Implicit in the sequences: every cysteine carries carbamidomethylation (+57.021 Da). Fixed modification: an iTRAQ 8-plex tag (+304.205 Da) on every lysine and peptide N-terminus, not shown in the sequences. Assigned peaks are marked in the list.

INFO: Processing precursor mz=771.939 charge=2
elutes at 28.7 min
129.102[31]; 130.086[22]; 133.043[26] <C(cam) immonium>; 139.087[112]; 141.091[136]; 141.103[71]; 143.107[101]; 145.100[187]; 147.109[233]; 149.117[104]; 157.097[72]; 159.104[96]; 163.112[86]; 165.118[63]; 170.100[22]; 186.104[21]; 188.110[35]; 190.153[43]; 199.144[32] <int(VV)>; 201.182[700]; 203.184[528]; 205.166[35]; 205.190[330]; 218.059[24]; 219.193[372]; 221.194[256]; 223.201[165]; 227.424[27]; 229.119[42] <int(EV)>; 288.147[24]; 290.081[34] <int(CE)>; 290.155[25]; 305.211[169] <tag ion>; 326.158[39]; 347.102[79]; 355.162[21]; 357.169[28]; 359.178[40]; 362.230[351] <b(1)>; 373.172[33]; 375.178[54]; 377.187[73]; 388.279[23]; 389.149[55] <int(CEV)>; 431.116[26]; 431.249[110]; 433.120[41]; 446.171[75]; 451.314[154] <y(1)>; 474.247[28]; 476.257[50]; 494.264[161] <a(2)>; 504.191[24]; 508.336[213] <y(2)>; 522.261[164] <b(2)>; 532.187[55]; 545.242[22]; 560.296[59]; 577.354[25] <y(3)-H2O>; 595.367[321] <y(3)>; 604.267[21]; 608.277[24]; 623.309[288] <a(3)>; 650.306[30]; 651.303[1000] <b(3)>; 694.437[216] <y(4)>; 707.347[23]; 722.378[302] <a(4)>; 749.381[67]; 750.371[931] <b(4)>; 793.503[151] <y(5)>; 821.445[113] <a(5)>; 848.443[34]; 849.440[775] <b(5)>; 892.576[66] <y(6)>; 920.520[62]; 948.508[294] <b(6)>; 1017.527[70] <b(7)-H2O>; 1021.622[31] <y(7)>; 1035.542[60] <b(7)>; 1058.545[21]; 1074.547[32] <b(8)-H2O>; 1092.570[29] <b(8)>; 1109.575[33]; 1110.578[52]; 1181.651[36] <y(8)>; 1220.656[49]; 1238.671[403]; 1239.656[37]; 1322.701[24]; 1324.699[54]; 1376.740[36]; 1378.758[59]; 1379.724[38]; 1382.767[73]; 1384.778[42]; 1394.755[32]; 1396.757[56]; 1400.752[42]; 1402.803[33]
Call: GCEVVVSGK, 0.99
Modified residues: only the fixed ones
Formula: C52[13C]14H115N17[15N]2O20S
Backbone bonds with an ion: 8 of 8
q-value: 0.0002
From protein: Small ribosomal subunit protein uS3 (RPS3, A0A452EBJ3)
Residues: 133-141
Species: Capra hircus
Measured neutral mass: 1541.863 Da

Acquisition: organism=Capra hircus. The sample: strain: Anhui white goat; material: ovary; itraq mix: prepubertal and pubertal ovaries. The sample was digested using trypsin. Instrument used: Q Exactive HF.